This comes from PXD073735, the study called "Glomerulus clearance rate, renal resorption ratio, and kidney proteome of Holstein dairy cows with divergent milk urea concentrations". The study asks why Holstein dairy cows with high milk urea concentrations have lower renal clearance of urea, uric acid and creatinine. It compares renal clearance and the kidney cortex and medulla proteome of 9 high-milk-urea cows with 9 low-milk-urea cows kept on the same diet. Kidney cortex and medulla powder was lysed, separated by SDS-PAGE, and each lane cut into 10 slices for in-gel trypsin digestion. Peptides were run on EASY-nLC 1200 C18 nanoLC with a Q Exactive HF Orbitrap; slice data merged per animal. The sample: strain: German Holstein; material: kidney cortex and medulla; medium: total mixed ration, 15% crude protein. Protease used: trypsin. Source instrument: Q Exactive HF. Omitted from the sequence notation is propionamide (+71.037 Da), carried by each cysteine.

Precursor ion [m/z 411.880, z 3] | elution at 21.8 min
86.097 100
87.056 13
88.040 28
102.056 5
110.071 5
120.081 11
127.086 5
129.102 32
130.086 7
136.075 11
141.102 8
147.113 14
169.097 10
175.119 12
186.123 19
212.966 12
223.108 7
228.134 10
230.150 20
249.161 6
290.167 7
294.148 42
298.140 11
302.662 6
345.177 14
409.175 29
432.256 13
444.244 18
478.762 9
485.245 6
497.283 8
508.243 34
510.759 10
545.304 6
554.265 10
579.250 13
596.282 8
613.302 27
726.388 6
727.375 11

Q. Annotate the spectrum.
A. [(147.113, "y1"), (294.148, "y2"), (409.175, "y3"), (508.243, "y4"), (510.759, "y8²⁺"), (485.245, "b4"), (613.302, "b5"), (726.388, "b6"), (129.102, "y1-H2O"), (130.086, "y1-NH3"), (230.150, "y2-CH4SO"), (345.177, "y3-CH4SO"), (444.244, "y4-CH4SO"), (478.762, "y8-CH4SO²⁺"), (596.282, "b5-NH3"), (87.056, "a1"), (186.123, "a2"), (86.097, "immonium L/I"), (88.040, "immonium D")]

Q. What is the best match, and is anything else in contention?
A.
#1 NVRDQLVDM(+15.99)K [confident]

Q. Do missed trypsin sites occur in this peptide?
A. The sequence shows 1: after R3.

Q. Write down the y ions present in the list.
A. y1, y2, y3, y4 and y8.

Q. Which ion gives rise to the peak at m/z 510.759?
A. You are looking at y8²⁺ at m/z 510.759, which corresponds to the last 8 residues (RDQLVDMK), charge 2+.

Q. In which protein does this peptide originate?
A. Fibrinogen alpha chain (FGA, P02672), residues 161 to 170.